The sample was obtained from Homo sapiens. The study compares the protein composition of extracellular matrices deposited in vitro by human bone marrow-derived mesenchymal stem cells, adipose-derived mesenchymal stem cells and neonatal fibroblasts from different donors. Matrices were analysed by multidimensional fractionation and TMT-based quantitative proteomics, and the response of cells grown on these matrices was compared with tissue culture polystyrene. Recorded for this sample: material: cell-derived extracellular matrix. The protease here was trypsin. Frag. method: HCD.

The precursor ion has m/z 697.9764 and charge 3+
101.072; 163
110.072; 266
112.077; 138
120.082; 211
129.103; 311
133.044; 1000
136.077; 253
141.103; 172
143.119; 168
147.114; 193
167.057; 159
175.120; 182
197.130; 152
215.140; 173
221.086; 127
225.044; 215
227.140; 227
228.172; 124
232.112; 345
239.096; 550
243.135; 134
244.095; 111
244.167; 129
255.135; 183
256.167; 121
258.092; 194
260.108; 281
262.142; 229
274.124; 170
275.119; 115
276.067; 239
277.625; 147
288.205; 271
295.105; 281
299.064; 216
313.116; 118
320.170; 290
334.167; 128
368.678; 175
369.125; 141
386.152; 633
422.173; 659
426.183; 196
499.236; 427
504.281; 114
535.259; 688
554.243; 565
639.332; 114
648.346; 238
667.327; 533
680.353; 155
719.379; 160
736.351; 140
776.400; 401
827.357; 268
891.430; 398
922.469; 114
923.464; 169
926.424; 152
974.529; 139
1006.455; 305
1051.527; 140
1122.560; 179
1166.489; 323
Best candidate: PAPC[Carbamidomethyl]QIC[Carbamidomethyl]VC[Carbamidomethyl]DN[Deamidated]GAILC[Carbamidomethyl]DK (prob. 99%)
PTMs: carbamidomethylation on C4, carbamidomethylation on C7, carbamidomethylation on C9, deamidation on N11 and carbamidomethylation on C16
Monoisotopic mass: 2090.8894 Da
Precursor mass error: +8.6 ppm
Share of listed intensity explained: 51%
Backbone bonds with an ion: 14 of 17
Source protein: Collagen alpha-2(V) chain (COL5A2, P05997)
Position in protein: 56-73
Species: Homo sapiens
Measured neutral mass: 2090.907 Da
Order not shown by the fragments: P1-C4
Marked peaks:
- 147.114: y1
- 262.142: y2
- 422.173: y3
- 535.259: y4
- 648.346: y5
- 719.379: y6
- 776.400: y7
- 891.430: y8
- 1006.455: y9
- 1166.489: y10
- 426.183: b4
- 554.243: b5
- 667.327: b6
- 827.357: b7
- 926.424: b8
- 129.103: y1-H2O
- 141.103: a2
- 639.332: a6
- 244.095: internal N[Deamidated]GA
- 386.152: internal PC[Carbamidomethyl]Q
- 499.236: internal PC[Carbamidomethyl]QI
- 101.072: imm. Q
- 133.044: imm. C(cam)